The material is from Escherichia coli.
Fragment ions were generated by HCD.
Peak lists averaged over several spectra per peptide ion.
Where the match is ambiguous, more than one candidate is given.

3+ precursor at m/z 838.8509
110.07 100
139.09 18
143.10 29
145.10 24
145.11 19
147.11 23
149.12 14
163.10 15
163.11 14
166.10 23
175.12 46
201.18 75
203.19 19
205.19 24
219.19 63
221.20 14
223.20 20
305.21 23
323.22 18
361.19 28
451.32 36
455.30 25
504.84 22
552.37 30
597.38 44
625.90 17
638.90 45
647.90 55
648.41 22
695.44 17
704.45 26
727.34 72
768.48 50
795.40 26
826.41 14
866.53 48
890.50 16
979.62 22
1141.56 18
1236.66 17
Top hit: [+304.2054]-K[+304.2054]TAVGQTIQIGSGITK[+304.2054], 99%
PTMs: an iTRAQ 8-plex tag on the N-terminus, an iTRAQ 8-plex tag on K1 and an iTRAQ 8-plex tag on K16
Share of listed intensity explained: 38%
Backbone bonds with an ion: 9 of 15
Species: Escherichia coli
Annotated peaks: y1 (451.32), y2 (552.37), y6 (866.53), y7 (979.62), b3²⁺ (455.30), b4²⁺ (504.84), b6²⁺ (597.38), b7²⁺ (647.90), b8²⁺ (704.45), b9²⁺ (768.48), b7-H2O²⁺ (638.90), b8-H2O²⁺ (695.44), whole tag (305.21), b7²⁺+i (648.41)